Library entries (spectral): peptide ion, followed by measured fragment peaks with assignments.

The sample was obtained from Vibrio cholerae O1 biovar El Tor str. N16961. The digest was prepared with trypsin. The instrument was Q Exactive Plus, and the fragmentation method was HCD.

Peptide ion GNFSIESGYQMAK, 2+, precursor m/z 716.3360
101.07=122[imm(Q)]  120.08=885[imm(F)]
127.05=142  129.10=388[y1-18]
130.07=122  130.09=168[y1-17]
136.08=211[imm(Y)]  147.11=310[y1]
155.04=155[b2-17]  159.09=195
161.09=103  171.08=152
172.07=712[b2]  175.09=101
183.06=266  183.15=105
189.09=130  199.18=200
207.11=98[internal-FS-28]  218.15=150[y2]
227.17=132  235.11=139[internal-FS]
247.11=142  264.13=105
272.12=156  274.12=185
319.14=225[b3]  319.20=91
349.15=101[internal-NFS]  349.19=216[y3]
359.16=107  361.15=132
371.13=278  388.16=219[b4-18]
389.14=179[b4-17]  406.17=103[b4]
434.22=148  436.18=92[internal-SGYQ]
456.23=107  460.22=112[y4-17]
477.25=117[y4]  484.22=105
549.26=113  640.31=89[y5]
667.29=110  697.33=317[y6]
712.31=219  746.26=112
767.44=121  768.45=159
784.37=718[y7]  813.36=452
844.44=167  845.46=92
895.40=192[y8-18]  913.41=999[y8]
995.40=109  996.41=94
997.43=119  1015.43=88
1026.49=422[y9]  1054.57=414
1113.52=575[y10]  1141.60=92
How sure: almost certain, 99%